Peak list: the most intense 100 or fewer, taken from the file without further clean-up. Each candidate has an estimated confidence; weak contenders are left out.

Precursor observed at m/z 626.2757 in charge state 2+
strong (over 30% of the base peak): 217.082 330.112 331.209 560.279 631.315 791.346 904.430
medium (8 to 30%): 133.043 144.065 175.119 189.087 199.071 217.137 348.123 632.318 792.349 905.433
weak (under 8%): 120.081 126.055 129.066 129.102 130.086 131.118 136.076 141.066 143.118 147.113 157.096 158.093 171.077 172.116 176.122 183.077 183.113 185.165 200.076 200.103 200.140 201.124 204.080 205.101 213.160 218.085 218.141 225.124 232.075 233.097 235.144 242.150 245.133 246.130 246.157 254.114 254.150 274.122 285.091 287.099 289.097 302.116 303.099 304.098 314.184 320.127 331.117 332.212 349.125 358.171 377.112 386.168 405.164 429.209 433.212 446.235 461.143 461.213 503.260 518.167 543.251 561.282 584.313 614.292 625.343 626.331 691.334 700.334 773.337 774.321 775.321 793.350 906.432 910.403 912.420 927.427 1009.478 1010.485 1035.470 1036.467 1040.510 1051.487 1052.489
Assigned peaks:
129.07	internal AG
129.10	internal GV-CO
133.04	imm(C(cam))
157.10	internal GV
158.09	y1-NH3
175.12	y1
176.12	y1 isotope
189.09	a2
199.07	b2-H2O
200.08	b2-H2O isotope
204.08	internal C(cam)A-CO
205.10	internal TM-CO
217.08	b2
217.14	internal MI-CO
218.09	b2 isotope
218.14	internal MI-CO isotope
232.08	internal C(cam)A
233.10	internal TM
245.13	internal MI
274.12	internal IC(cam)
287.10	internal GGDG
289.10	internal C(cam)AG
314.18	y3-NH3
320.13	a3
330.11	b3-H2O
331.12	b3-H2O isotope
331.21	y3
332.21	y3 isotope
348.12	b3
349.13	b3 isotope
405.16	internal MIC(cam)
429.21	y4-NH3
446.24	y4
503.26	y5
543.25	y6-NH3
560.28	y6
561.28	y6 isotope
614.29	y7-NH3
631.32	y7
632.32	y7 isotope
773.34	y8-H2O
774.32	y8-NH3
775.32	y8-NH3 isotope
791.35	y8
792.35	y8 isotope
793.35	y8 2nd isotope
904.43	y9
905.43	y9 isotope
906.43	y9 2nd isotope
1035.47	y10
1036.47	y10 isotope
Match: DTMIC(cam)AGGDGVR
Certainty: 99%
Runners-up: none found
PTMs: carbamidomethylation on C5 | Elemental formula: C48H82N16O19S2 | Precursor mass error: -1.2 ppm | Explained intensity: 84% | Source protein: pancreatic elastase (CELA1, A0A1D5PGJ4) | Residues: 196-207 | Measured neutral mass: 1250.537 Da

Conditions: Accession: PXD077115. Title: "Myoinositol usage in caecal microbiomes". The biological material was derived from Gallus gallus. Conditions of this sample: material: enrichment culture cell pellet from caecal digesta; treatment: 13C-labelled myo-inositol, 1 mM; dose: 1 mM; time: 8 hour incubation; medium: anaerobic minimal medium, 39 °C. The protease used was trypsin. How were the spectra acquired? On Q Exactive HF, using HCD.